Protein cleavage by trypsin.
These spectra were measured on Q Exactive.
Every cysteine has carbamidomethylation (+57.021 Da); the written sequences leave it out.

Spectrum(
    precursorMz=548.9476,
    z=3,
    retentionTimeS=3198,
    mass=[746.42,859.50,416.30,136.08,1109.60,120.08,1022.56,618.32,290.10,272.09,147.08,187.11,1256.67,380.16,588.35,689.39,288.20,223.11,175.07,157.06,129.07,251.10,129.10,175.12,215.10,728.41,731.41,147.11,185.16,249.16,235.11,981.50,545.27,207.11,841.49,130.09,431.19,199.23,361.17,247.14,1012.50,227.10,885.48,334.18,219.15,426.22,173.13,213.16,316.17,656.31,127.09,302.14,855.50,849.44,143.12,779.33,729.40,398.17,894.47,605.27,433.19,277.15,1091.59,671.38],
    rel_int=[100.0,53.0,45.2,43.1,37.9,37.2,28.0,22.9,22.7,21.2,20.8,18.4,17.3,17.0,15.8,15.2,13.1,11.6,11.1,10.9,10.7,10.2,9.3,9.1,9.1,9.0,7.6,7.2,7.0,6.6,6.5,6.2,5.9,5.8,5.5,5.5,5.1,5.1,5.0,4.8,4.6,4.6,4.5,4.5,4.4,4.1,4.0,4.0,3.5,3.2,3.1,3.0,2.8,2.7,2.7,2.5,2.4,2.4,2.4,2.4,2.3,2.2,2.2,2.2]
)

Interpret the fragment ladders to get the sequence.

For the precursor at m/z 548.9476 in charge state 3+, the neutral mass is 1643.821 Da.

y series, C-terminal end first, starting from the mass of water plus a proton (19.018):
y1 147.11: +128.09 = K
y3 416.30: +269.19 = a gap that could be L/I + R
y5 588.35: +172.05 = a gap that could be D + G
y6 689.39: +101.04 = T
y7 746.42: +57.03 = G
y8 859.50: +113.08 = L/I
y9 1022.56: +163.06 = Y
y10 1109.60: +87.04 = S
y11 1256.67: +147.07 = F
The whole peptide (MH+) lies 388.16 above the last y ion, matching an unresolved gap

b series, read from the N-terminus, starting from a proton (1.007):
b2 175.07: +174.06 = perhaps S + S
b3 290.10: +115.03 = D

b 290.10 plus y 1256.67 differs from the neutral mass plus two protons by 99.07 = V

That gives (174.06 Da)DVFSYLGT(172.05 Da)(269.19 Da)K; these steps do not settle the rest. Each L may be isoleucine.

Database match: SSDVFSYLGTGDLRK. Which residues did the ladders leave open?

174.06 = SS (calculated 174.064)
172.05 = GD (calculated 172.048)
269.19 = LR (calculated 269.185)
Calculated mass 1643.816 Da; observed 1643.821 Da.

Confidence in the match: 99%
Ions assigned: 147.11 y1; 416.30 y3; 588.35 y5; 689.39 y6; 746.42 y7; 859.50 y8; 1022.56 y9; 1109.60 y10; 1256.67 y11; 175.07 b2; 290.10 b3; 129.10 y1-H2O; 130.09 y1-NH3; 671.38 y6-H2O; 728.41 y7-H2O; 841.49 y8-H2O; 1091.59 y10-H2O; 157.06 b2-H2O; 272.09 b3-H2O; 147.08 a2; 187.11 internal-DV-CO; 207.11 internal-FS-CO; 215.10 internal-DV; 219.15 internal-VF-CO; 223.11 internal-SY-CO; 235.11 internal-FS; 247.14 internal-VF; 249.16 internal-YL-CO; 251.10 internal-SY; 277.15 internal-YL; 302.14 internal-SDV; 316.17 internal-VFS-H2O; 334.18 internal-VFS; 380.16 internal-FSY-H2O; 398.17 internal-FSY; 120.08 immonium F; 136.08 immonium Y